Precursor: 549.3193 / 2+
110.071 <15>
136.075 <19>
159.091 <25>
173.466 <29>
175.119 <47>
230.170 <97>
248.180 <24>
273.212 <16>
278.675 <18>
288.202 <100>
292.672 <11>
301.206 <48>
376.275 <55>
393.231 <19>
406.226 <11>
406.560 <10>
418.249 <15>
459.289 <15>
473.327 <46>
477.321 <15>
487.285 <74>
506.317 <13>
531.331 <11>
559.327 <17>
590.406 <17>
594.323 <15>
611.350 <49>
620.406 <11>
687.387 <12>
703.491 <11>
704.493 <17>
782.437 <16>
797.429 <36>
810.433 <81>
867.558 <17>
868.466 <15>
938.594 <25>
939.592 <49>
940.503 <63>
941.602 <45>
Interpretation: [+229.1629]-AWPPEIR [0.95]
Theoretical neutral mass: 1096.6232 Da
Error: +0.8 ppm
Cleavages seen: 4 of 6
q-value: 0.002
Source protein: Cholesterol oxidase (CTHT_0027980, G0S7F7)
Residues: 234-240
Observed mass: 1096.624 Da
Stretches of unproven order: P3-E5
Interpreted peaks: 159.091: imm. W | 175.119: y1 | 230.170: cleaved tag | 273.212: a1 | 288.202: y2 | 301.206: b1 | 459.289: a2 | 487.285: b2 | 594.323: y5-NH3 | 611.350: y5 | 782.437: a5 | 797.429: y6 | 810.433: b5

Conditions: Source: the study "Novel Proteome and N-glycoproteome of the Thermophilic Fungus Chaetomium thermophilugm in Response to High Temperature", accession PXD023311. Origin (species): Thermochaetoides thermophila. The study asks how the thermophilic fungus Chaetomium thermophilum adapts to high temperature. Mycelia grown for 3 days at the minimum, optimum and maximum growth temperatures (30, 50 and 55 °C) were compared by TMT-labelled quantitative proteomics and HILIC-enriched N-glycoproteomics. Experimental condition: strain: CGMCC 3.17990; material: mycelium; medium: CCM medium; time: 3 days growth; temperature: 30, 50 and 55 °C mixed in one TMT set; fraction: 9. The proteins had been digested by trypsin. Mass spectrometer Q Exactive Plus, fragmentation HCD.